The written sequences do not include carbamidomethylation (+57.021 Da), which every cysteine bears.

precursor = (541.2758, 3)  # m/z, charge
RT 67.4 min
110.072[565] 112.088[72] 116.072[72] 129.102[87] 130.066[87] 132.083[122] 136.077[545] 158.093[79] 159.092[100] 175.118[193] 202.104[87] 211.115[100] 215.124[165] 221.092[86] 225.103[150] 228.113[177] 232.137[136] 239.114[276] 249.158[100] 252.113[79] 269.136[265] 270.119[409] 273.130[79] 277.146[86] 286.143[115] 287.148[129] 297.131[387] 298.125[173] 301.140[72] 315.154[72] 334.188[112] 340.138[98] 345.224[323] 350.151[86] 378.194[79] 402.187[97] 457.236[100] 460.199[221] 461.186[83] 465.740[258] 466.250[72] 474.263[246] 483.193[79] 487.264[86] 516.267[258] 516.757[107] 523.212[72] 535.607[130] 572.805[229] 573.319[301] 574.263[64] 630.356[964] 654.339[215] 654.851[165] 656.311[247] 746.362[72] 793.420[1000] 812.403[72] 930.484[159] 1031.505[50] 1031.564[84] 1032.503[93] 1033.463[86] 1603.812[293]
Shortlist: {"QWYLTHYGVEIGR": 0.99}
PTMs: none | Monoisotopic mass: 1620.8049 Da | Matched intensity: 59% | Measured neutral mass: 1620.806 Da
Fragment annotation: {"175.118": "y1 +R", "232.137": "y2 +G", "345.224": "y3 +I", "474.263": "y4 +E", "630.356": "y6 +GV", "793.420": "y7 +Y", "930.484": "y8 +H", "465.740": "y8 2+", "516.267": "y9 2+ +T", "572.805": "y10 2+ +L", "654.339": "y11 2+ +Y", "158.093": "y1-NH3", "457.236": "y4-NH3", "297.131": "b2-H2O", "460.199": "b3-H2O", "461.186": "b3-NH3", "574.263": "b4-NH3", "287.148": "a2", "535.607": "prec-NH3 3+", "221.092": "internal YG", "239.114": "internal TH", "350.151": "internal WY", "110.072": "immonium H", "112.088": "immonium R-NH3", "136.077": "immonium Y", "159.092": "immonium W"}

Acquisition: Conditions of this sample: organism: Hordeum vulgare; strain: Golden Promise; material: embryo; extract: phosphopeptide enrichment (HAMMOC, titania). The protease used was trypsin. Recorded on TripleTOF 5600.